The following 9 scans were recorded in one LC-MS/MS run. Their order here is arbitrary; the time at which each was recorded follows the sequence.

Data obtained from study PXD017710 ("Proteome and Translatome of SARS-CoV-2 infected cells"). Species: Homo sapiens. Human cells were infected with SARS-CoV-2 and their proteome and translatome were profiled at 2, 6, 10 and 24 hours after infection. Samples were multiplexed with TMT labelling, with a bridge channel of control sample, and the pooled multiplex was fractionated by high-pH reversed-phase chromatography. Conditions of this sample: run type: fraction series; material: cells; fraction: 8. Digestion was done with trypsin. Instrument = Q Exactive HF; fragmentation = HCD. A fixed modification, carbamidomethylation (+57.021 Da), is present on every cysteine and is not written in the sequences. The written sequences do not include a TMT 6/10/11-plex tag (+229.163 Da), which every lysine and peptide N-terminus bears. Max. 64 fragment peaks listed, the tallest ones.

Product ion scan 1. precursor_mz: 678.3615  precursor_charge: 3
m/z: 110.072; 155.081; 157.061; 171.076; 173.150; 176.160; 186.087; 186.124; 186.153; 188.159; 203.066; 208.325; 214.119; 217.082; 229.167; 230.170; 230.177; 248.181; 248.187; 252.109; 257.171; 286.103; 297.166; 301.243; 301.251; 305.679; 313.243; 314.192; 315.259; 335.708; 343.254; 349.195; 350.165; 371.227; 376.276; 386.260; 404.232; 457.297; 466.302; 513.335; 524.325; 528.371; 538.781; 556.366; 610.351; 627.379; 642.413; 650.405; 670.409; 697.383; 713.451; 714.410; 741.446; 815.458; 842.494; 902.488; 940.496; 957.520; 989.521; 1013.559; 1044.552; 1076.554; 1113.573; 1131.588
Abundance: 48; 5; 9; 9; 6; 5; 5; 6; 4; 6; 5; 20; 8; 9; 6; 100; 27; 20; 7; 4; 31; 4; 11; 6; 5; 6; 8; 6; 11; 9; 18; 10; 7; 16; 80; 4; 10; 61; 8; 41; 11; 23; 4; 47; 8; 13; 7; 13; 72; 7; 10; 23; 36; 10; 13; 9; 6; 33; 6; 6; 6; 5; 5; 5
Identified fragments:
376.28: y1+
513.34: y2+
257.17: y2++
627.38: y3+
314.19: y3++
714.41: y4+
815.46: y5+
902.49: y6+
989.52: y7+
1076.55: y8+
538.78: y8++
343.25: b1+
457.30: b2+
556.37: b3+
670.41: b4+
741.45: b5+
842.49: b6+
957.52: b7+
1044.55: b8+
1131.59: b9+
610.35: y3-NH3+
305.68: y3-NH3++
697.38: y4-NH3+
349.20: y4-NH3++
940.50: b7-NH3+
1113.57: b9-H2O+
315.26: a1+
528.37: a3+
642.41: a4+
713.45: a5+
186.09: int NA
186.12: int NV-CO
203.07: int DS
214.12: int NV
217.08: int TD
252.11: int NH
110.07: imm H
230.17: intact tag
Likeliest peptide: LNVNATDSSSTSNHK (0.99)
RT (min): 29.5

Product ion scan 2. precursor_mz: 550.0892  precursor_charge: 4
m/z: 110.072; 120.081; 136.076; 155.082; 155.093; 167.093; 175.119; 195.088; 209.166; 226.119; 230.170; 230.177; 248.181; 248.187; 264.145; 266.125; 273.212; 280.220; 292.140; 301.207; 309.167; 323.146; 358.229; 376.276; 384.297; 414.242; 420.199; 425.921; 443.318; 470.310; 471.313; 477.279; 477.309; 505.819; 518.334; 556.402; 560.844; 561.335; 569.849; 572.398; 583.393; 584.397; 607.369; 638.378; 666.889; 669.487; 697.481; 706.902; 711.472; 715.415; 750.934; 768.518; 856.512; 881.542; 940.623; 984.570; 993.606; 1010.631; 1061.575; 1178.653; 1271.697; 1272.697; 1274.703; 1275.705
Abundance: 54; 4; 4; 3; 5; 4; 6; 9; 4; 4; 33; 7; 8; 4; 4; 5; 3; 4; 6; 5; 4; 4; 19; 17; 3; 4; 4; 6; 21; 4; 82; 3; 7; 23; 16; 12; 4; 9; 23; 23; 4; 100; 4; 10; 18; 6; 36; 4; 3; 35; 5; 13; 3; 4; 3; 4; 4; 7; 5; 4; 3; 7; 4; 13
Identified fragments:
376.28: y1+
572.40: y3+
477.31: y6++
1010.63: y7+
505.82: y7++
569.85: y8++
638.38: y9++
425.92: y9+++
666.89: y10++
715.42: y11++
477.28: y11+++
750.93: y12++
301.21: b1+
358.23: b2+
471.31: b3+
584.40: b4+
697.48: b5+
768.52: b6+
711.47: y4-NH3+
993.61: y7-NH3+
561.34: y8-NH3++
706.90: y11-NH3++
273.21: a1+
443.32: a3+
556.40: a4+
669.49: a5+
155.08: int PG
167.09: int GH-CO
195.09: int GH
226.12: int PQ
266.13: int HQ
292.14: int PGH
323.15: int GHQ
420.20: int PGHQ
110.07: imm H
230.17: intact tag
Likeliest peptide: AGLLLAPGHQGPQRPVK (0.99)
RT (min): 51.6

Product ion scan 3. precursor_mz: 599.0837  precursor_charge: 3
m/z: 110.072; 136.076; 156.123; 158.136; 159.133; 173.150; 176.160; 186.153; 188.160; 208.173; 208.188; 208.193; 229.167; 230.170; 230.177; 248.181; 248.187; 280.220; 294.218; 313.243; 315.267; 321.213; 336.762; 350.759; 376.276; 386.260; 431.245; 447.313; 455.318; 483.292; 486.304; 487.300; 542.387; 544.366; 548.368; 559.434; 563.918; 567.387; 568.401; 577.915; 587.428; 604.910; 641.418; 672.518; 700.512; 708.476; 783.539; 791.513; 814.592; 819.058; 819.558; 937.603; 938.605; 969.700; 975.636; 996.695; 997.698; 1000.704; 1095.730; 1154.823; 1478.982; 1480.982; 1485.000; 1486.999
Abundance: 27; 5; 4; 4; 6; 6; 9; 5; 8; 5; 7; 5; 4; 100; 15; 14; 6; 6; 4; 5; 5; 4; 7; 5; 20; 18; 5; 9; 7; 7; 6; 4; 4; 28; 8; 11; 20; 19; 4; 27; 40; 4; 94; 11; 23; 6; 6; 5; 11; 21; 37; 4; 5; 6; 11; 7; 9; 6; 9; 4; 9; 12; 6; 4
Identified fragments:
376.28: y1+
447.31: y2+
544.37: y3+
641.42: y4+
321.21: y4++
1095.73: y6+
548.37: y6++
604.91: y7++
587.43: b1+
294.22: b1++
700.51: b2+
350.76: b2++
1154.82: b4+
577.92: b4++
559.43: a1+
672.52: a2+
568.40: int LPK
230.17: intact tag
Likeliest peptide: KLPKPPAK (0.99)
RT (min): 40.7

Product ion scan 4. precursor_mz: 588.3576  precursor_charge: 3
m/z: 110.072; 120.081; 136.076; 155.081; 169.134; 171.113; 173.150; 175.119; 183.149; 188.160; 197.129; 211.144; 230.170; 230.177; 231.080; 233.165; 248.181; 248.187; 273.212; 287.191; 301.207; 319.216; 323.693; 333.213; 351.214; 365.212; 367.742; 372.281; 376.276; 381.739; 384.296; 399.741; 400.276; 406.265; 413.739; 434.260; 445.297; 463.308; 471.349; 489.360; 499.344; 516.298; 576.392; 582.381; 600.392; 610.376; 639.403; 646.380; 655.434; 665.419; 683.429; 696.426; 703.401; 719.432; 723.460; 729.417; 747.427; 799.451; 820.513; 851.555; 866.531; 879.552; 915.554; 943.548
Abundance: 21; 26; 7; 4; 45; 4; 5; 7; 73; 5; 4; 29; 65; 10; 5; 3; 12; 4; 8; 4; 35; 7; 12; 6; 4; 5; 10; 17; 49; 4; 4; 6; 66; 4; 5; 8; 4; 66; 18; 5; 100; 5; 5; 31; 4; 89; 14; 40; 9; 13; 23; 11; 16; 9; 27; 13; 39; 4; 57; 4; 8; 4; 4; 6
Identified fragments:
376.28: y1+
463.31: y2+
610.38: y3+
723.46: y4+
820.51: y5+
301.21: b1+
400.28: b2+
499.34: b3+
646.38: b4+
747.43: b5+
943.55: b7+
445.30: y2-H2O+
582.38: b4-CH4SO+
683.43: b5-CH4SO+
729.42: b5-H2O+
879.55: b7-CH4SO+
273.21: a1+
372.28: a2+
471.35: a3+
719.43: a5+
915.55: a7+
169.13: int PV-CO
183.15: int PL-CO
197.13: int PV
211.14: int PL
120.08: imm F
230.17: intact tag
Likeliest peptide: AVVM(+15.99)TPVPLFSK (0.99)
RT (min): 107.5

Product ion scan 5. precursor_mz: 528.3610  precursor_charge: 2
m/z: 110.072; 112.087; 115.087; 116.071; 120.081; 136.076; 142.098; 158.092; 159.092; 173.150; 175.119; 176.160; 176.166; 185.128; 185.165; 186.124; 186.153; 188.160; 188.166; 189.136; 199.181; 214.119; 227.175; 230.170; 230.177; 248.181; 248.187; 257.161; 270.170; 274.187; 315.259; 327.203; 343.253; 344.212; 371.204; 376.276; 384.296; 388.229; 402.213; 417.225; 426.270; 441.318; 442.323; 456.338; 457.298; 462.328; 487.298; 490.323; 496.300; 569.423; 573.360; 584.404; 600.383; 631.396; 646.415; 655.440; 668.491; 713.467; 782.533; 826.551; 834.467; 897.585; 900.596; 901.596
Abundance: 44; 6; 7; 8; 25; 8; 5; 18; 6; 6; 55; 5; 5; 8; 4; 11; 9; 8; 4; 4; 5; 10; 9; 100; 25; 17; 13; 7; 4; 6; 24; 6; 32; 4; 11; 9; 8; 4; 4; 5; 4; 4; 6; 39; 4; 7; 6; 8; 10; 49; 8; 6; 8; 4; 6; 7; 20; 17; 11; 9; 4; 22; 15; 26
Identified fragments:
175.12: y1+
274.19: y2+
388.23: y3+
487.30: y4+
600.38: y5+
713.47: y6+
343.25: b1+
456.34: b2+
569.42: b3+
668.49: b4+
782.53: b5+
158.09: y1-NH3+
257.16: y2-NH3+
371.20: y3-NH3+
315.26: a1+
327.20: int LVN
426.27: int LVNV
112.09: imm R-NH3
230.17: intact tag
Likeliest peptide: IILVNVR (0.99)
RT (min): 77.7

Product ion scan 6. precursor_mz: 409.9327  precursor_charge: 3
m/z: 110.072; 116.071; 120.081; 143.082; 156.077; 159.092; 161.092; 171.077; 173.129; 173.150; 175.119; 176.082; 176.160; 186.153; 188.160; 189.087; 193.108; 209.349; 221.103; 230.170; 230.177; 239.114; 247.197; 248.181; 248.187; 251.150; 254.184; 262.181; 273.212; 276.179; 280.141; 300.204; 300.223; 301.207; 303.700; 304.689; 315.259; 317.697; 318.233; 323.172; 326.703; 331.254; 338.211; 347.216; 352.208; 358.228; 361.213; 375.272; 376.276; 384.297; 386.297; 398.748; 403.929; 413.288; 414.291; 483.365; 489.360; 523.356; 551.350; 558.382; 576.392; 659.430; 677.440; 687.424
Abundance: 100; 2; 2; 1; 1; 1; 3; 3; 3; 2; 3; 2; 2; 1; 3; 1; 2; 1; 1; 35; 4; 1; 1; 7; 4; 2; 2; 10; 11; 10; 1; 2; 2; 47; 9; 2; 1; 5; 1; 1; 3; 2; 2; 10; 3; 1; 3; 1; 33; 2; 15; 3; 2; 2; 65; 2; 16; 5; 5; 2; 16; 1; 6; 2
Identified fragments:
376.28: y1+
489.36: y2+
576.39: y3+
677.44: y4+
301.21: b1+
414.29: b2+
551.35: b3+
276.18: b3++
326.70: b4++
558.38: y3-H2O+
659.43: y4-H2O+
398.75: y5-H2O++
317.70: b4-H2O++
361.21: b5-H2O++
273.21: a1+
386.30: a2+
523.36: a3+
403.93: precursor-H2O+++
161.09: int TS-CO
171.08: int TS-H2O
189.09: int TS
221.10: int HT-H2O
239.11: int HT
251.15: int LH
110.07: imm H
230.17: intact tag
Likeliest peptide: ALHTSLK (0.99)
RT (min): 32.1

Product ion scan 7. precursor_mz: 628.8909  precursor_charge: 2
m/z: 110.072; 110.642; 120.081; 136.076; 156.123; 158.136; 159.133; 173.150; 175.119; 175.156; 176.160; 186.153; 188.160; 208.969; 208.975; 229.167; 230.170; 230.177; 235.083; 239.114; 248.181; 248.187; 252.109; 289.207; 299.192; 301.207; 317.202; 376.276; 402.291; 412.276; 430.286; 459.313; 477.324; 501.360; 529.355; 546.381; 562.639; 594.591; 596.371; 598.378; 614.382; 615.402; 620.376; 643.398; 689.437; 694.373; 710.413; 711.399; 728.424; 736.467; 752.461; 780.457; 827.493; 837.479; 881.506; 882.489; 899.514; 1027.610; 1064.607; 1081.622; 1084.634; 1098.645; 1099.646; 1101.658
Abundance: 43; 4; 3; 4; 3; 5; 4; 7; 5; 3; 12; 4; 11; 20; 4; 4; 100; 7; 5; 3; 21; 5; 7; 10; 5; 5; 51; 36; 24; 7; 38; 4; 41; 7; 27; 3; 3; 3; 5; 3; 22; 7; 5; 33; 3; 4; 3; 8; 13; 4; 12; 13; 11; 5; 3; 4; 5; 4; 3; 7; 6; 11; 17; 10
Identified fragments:
376.28: y1+
477.32: y2+
614.38: y3+
728.42: y4+
827.49: y5+
317.20: b1+
430.29: b2+
529.36: b3+
643.40: b4+
780.46: b5+
881.51: b6+
459.31: y2-H2O+
596.37: y3-H2O+
710.41: y4-H2O+
711.40: y4-NH3+
412.28: b2-H2O+
289.21: a1+
402.29: a2+
501.36: a3+
615.40: a4+
752.46: a5+
620.38: precursor-NH3++
239.11: int HT
252.11: int NH
110.07: imm H
230.17: intact tag
Likeliest peptide: SIVNHTK (0.99)
RT (min): 17.7

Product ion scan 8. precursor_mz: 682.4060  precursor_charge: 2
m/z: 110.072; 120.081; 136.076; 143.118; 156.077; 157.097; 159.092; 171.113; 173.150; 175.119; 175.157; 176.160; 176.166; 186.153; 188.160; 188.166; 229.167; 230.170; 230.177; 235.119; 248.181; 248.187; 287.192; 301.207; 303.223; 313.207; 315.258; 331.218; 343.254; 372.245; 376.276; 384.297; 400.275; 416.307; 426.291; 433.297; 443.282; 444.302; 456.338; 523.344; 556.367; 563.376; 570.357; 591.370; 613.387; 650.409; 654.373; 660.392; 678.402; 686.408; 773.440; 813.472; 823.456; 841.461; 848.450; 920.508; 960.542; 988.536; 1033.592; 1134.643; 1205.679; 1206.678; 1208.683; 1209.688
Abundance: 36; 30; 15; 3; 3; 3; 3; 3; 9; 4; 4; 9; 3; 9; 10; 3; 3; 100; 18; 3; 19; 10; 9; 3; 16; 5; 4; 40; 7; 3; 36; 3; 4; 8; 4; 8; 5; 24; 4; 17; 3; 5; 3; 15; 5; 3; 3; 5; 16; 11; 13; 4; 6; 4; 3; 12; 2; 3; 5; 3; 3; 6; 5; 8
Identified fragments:
376.28: y1+
523.34: y2+
686.41: y3+
773.44: y4+
920.51: y5+
1033.59: y6+
331.22: b1+
444.30: b2+
591.37: b3+
678.40: b4+
841.46: b5+
988.54: b6+
426.29: b2-H2O+
660.39: b4-H2O+
823.46: b5-H2O+
303.22: a1+
416.31: a2+
563.38: a3+
650.41: a4+
813.47: a5+
960.54: a6+
120.08: imm F
136.08: imm Y
230.17: intact tag
Likeliest peptide: TIFSYFK (0.99)
RT (min): 109.4

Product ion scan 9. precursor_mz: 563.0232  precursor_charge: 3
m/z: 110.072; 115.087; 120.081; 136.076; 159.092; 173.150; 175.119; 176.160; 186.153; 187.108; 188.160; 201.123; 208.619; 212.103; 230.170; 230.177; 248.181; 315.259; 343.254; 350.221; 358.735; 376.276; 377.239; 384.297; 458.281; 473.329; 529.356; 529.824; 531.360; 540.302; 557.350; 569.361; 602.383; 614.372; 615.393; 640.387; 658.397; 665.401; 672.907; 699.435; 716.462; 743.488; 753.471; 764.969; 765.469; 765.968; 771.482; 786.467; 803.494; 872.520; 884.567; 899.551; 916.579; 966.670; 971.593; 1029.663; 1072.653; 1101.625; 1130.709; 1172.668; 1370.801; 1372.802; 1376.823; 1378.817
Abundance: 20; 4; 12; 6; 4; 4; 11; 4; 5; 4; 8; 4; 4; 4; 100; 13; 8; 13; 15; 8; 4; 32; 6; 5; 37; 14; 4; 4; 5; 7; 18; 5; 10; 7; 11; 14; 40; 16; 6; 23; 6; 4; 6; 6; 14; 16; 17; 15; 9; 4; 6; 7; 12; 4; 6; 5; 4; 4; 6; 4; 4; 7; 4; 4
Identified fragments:
376.28: y1+
716.46: y4+
358.74: y4++
803.49: y5+
916.58: y6+
1029.66: y7+
1130.71: y8+
615.39: y9++
672.91: y10++
343.25: b1+
458.28: b2+
557.35: b3+
658.40: b4+
771.48: b5+
884.57: b6+
971.59: b7+
602.38: y3-NH3+
699.44: y4-NH3+
350.22: y4-NH3++
786.47: y5-NH3+
899.55: y6-NH3+
640.39: b4-H2O+
753.47: b5-H2O+
315.26: a1+
529.36: a3+
743.49: a5+
201.12: int VT
230.17: intact tag
Likeliest peptide: LDVTILSPSRK (0.99)
RT (min): 79.0